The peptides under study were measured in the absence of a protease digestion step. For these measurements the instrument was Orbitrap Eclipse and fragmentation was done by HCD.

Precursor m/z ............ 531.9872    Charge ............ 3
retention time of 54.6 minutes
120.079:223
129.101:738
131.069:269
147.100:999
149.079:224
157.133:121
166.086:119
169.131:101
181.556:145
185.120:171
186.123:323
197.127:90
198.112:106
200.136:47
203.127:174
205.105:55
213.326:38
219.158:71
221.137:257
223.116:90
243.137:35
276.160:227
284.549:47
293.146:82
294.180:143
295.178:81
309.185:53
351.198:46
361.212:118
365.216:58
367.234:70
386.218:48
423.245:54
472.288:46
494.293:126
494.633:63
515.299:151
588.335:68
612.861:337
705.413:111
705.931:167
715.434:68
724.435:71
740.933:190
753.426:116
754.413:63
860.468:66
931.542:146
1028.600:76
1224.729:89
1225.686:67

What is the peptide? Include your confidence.
LAGKPVFKFQLAKF 99%

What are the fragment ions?
Imm-F 120.079 | a2 157.133 | y1 166.086 | y2 294.180 | y3 365.216 | internal-KPVF 472.288 | y13+++ 494.293 | y10++ 612.861 | y12++ 705.413 | b13-H2O++ 705.931 | y13++ 740.933 | y6 753.426 | y8 1028.600 | y10 1224.729